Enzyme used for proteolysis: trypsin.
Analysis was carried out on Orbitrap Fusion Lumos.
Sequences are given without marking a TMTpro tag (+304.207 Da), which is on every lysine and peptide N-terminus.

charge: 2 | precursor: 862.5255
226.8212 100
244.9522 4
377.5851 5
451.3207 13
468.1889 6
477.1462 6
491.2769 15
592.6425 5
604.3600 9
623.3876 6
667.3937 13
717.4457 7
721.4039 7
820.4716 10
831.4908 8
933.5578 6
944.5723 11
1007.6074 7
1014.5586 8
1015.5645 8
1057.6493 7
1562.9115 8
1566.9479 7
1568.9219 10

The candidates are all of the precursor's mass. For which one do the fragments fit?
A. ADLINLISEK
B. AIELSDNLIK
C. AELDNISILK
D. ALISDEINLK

A

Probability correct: 99%
What each peak is: y1 451.3207, b2 491.2769, b3 604.3600, y3 667.3937, b4 717.4457, b5 831.4908, b6 944.5723, y6 1007.6074, b7 1057.6493